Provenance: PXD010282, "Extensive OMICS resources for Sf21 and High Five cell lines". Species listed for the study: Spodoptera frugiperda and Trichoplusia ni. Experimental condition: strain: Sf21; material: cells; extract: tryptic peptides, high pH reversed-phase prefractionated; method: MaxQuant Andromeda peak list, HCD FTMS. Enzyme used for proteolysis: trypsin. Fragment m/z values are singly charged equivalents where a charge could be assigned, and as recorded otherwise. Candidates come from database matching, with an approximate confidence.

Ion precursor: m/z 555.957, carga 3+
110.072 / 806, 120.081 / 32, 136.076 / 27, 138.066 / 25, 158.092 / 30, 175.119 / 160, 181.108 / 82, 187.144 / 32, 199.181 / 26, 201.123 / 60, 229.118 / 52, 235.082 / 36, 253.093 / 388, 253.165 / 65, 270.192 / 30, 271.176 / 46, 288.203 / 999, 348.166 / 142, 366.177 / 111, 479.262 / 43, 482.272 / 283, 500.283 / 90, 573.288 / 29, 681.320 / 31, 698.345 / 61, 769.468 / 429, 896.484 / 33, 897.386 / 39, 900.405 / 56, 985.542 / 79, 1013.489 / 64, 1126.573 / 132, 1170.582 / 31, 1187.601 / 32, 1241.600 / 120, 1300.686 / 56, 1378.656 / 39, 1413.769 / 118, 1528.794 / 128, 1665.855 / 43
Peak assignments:
y1+ 175.119
y2+ 288.203
y4+ 500.283
y6+ 769.468
y8+ 985.542
y10+ 1187.601
y11+ 1300.686
y12+ 1413.769
y13+ 1528.794
b2+ 253.093
b3+ 366.177
b4+ 479.262
b6+ 681.320
b12+ 1378.656
y1-NH3+ 158.092
y2-H2O+ 270.192
y2-NH3+ 271.176
y4-H2O+ 482.272
y10-NH3+ 1170.582
b2-H2O+ 235.082
b3-H2O+ 348.166
p+ 1665.855
LS internal 201.123
DL internal 229.118
immonium H 110.072
ID: HDLLSDTDLRPDLR
Reliability: 99%
Modifications: none | Formula: C70H116N22O25 | Monoisotopic mass: 1664.8482 Da | Bond coverage: 9 of 13 | Stretches of unproven order: S5-D6, T7-D8, L9-R10, P11-D12